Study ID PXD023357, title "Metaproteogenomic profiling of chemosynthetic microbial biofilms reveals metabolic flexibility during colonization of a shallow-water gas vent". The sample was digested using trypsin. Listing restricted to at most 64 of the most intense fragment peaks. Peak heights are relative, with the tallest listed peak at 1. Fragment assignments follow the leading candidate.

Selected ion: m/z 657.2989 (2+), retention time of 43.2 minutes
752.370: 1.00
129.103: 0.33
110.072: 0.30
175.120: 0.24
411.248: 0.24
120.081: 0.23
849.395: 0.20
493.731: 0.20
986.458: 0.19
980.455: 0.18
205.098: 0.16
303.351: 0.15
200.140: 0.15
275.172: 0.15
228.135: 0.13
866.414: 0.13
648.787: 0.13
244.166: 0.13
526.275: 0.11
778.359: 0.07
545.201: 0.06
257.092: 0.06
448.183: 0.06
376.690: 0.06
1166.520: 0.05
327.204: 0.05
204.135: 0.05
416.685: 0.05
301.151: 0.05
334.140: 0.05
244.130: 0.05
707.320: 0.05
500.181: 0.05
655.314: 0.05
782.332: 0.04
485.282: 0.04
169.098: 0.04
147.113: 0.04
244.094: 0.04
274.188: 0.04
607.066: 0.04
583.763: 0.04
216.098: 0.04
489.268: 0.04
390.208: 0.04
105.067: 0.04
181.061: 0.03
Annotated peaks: 175.120 y(1) +R; 274.188 y(2) +V; 411.248 y(3) +H; 526.275 y(4) +D; 655.314 y(5) +E; 752.370 y(6) +P; 376.690 y(6) 2+; 866.414 y(7) +N; 980.455 y(8) +N; 1166.520 y(10) +GE; 583.763 y(10) 2+; 205.098 b(2) +FG; 334.140 b(3) +E; 448.183 b(4) +N; 849.395 y(7)-NH3; 545.201 b(5)-NH3; 648.787 p-NH3 2+; 216.098 internal EN-CO; 244.094 internal EN; 110.072 imm. H; 120.081 imm. F
Call: FGENNPEDHVR
Confidence: 0.99
Formula: C55H80N18O20 | Monoisotopic mass: 1312.5796 Da | Error: +2.8 ppm | Share of listed intensity explained: 60% | Observed mass: 1312.583 Da